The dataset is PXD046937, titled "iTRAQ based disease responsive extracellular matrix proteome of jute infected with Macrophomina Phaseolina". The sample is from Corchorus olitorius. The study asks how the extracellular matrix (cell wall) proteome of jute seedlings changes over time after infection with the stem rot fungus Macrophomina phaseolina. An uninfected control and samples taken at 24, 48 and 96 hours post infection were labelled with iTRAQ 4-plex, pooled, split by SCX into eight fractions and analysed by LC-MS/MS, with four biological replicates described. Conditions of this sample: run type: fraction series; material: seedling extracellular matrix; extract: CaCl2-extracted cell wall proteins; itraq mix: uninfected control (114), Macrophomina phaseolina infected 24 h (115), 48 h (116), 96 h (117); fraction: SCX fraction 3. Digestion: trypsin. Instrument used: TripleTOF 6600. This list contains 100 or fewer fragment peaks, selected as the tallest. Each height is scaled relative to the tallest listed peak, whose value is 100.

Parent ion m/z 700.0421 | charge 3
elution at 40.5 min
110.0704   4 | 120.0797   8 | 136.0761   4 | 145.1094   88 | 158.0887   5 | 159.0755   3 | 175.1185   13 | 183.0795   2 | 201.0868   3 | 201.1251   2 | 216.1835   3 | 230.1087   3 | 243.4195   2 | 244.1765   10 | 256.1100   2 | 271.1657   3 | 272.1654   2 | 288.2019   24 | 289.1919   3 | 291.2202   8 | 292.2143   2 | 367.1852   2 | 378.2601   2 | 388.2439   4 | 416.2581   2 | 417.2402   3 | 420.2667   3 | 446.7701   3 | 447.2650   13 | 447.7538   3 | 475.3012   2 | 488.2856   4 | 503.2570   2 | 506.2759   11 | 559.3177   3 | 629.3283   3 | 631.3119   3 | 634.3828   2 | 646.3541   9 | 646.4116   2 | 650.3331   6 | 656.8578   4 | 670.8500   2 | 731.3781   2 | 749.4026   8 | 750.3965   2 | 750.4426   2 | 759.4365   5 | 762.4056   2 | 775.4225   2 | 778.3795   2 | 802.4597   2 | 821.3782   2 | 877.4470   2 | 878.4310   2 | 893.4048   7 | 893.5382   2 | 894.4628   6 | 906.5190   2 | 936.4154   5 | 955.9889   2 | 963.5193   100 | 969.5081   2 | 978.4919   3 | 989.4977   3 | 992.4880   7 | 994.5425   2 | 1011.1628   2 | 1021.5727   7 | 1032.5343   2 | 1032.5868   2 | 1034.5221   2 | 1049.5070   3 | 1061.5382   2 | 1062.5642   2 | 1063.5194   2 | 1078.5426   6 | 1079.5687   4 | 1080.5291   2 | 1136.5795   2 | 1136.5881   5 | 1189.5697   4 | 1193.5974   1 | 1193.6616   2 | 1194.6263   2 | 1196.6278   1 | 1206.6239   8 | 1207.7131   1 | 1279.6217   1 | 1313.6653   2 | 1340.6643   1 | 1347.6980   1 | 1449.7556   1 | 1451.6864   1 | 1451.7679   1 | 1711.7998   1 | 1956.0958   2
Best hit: [+144.1021]-VFDK[+144.1021]DQNGFISAAELR, confident
Modified residues: an iTRAQ 4-plex tag on the N-terminus and an iTRAQ 4-plex tag on K4
Formula: C88[13C]6H148N24[15N]2O28
Theoretical neutral mass: 2097.1098 Da
Mass error: -2.6 ppm
Share of listed intensity explained: 56%
Order taken from the database: F2-D3, K4-Q6
Fragment ions:
  963.5193 y9
  145.1094 whole tag
  288.2019 y2
  175.1185 y1
  506.2759 b3
  244.1765 b1
  646.3541 y6
  120.0797 immonium F
  1021.5727 b6
  759.4365 y7
  488.2856 y4
  631.3119 int. DK[+144.1021]DQ
  629.3283 y6-NH3
  216.1835 a1
  417.2402 y3
  559.3177 y5
  503.2570 int. DK[+144.1021]D
  906.5190 y8